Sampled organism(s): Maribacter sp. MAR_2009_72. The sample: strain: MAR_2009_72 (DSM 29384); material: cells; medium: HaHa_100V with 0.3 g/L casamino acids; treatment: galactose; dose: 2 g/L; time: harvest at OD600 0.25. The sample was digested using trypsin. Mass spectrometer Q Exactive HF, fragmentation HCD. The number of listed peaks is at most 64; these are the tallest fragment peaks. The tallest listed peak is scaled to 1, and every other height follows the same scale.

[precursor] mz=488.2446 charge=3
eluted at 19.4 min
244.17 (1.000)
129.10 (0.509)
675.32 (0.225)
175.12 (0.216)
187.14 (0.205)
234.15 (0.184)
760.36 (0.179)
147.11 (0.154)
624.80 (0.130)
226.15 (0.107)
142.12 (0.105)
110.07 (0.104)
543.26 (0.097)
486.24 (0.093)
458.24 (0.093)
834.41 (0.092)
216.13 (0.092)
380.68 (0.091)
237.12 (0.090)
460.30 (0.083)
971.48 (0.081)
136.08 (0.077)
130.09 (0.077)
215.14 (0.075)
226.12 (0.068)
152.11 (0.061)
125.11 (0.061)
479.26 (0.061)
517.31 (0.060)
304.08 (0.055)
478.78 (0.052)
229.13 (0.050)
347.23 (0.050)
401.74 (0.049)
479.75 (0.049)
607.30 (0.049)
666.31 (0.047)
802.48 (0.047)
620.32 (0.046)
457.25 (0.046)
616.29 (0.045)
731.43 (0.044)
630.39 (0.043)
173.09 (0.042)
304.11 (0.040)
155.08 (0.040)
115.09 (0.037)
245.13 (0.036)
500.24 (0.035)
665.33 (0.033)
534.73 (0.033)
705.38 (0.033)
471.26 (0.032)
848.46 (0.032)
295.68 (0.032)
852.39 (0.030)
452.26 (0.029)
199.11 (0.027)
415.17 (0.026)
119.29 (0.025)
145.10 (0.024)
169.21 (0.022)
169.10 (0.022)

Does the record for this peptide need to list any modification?
None.

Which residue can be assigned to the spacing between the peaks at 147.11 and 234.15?
For a gap of 87.04, the match is serine (S), with residue mass 87.03.

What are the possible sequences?
* LTYNHEDDKISK [confident]

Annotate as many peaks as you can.
imm(H) at 110.07, y1-H2O at 129.10, y1-NH3 at 130.09, imm(Y) at 136.08, y1 at 147.11, a2 at 187.14, b2 at 215.14, y2-H2O at 216.13, y2 at 234.15, y5 2+ at 295.68, y3 at 347.23, int(YNH) at 415.17, y8 2+ at 486.24, y9 2+ at 543.26, y10-NH3 2+ at 616.29, y10 2+ at 624.80, y11-H2O 2+ at 666.31, y11 2+ at 675.32, y6 at 705.38, y7 at 834.41, y8 at 971.48

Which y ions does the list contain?
y1, y2, y3, y5, y6, y7, y8, y9, y10 and y11.

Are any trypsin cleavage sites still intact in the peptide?
Cleavage did not occur after K9; the total is 1.